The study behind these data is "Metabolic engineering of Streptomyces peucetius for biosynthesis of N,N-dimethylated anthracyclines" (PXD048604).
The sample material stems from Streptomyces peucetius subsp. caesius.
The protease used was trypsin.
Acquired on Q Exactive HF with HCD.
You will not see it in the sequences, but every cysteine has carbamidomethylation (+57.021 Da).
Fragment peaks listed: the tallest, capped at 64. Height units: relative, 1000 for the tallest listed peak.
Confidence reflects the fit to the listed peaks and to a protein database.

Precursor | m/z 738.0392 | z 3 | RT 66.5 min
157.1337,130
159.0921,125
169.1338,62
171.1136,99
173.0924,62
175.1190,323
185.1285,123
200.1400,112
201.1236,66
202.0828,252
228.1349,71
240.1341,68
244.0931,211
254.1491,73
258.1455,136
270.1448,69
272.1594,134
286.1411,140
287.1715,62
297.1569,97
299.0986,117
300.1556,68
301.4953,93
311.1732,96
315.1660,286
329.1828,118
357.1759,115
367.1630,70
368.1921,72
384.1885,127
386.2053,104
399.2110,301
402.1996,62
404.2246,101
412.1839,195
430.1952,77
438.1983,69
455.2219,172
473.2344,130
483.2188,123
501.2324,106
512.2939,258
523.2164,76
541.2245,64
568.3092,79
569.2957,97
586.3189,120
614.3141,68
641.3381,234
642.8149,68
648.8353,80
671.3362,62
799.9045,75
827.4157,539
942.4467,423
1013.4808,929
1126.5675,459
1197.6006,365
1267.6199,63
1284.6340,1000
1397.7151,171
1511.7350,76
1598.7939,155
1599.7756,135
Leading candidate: SGIGDAISNISAIADWELSHR
Confidence: 99%
Formula: C95H150N28O33; Calculated monoisotopic mass: 2211.0920 Da; Precursor error: +1.7 ppm; Matched intensity: 82%; Backbone bonds with an ion: 16 of 20
Ions assigned:
157.1337,130 "int. AI-28"
159.0921,125 "imm. W"
169.1338,62 "?"
171.1136,99 "int. GI"
173.0924,62 "?"
175.1190,323 "y1"
185.1285,123 "int. AI"
200.1400,112 "int. NI-28"
201.1236,66 "int. IS"
202.0828,252 "int. SN"
228.1349,71 "int. NI"
240.1341,68 "b3-18"
244.0931,211 "int. GDA"
254.1491,73 "int. AIS-18"
258.1455,136 "b3"
270.1448,69 "?"
272.1594,134 "int. AIS"
286.1411,140 "int. IGD"
287.1715,62 "a4"
297.1569,97 "b4-18"
299.0986,117 "?"
300.1556,68 "int. DAI"
301.4953,93 "?"
311.1732,96 "?"
315.1660,286 "b4"
329.1828,118 "?"
357.1759,115 "int. IGDA"
367.1630,70 "?"
368.1921,72 "?"
384.1885,127 "?"
386.2053,104 "int. AISN"
399.2110,301 "y3"
402.1996,62 "a5"
404.2246,101 "?"
412.1839,195 "b5-18"
430.1952,77 "b5"
438.1983,69 "?"
455.2219,172 "?"
473.2344,130 "a6"
483.2188,123 "b6-18"
501.2324,106 "b6"
512.2939,258 "y4"
523.2164,76 "?"
541.2245,64 "?"
568.3092,79 "?"
569.2957,97 "?"
586.3189,120 "a7"
614.3141,68 "b7"
641.3381,234 "y5"
642.8149,68 "y11(2+)"
648.8353,80 "?"
671.3362,62 "?"
799.9045,75 "y14(2+)"
827.4157,539 "y6"
942.4467,423 "y7"
1013.4808,929 "y8"
1126.5675,459 "y9"
1197.6006,365 "y10"
1267.6199,63 "y11-17"
1284.6340,1000 "y11"
1397.7151,171 "y12"
1511.7350,76 "?"
1598.7939,155 "y14"
1599.7756,135 "?"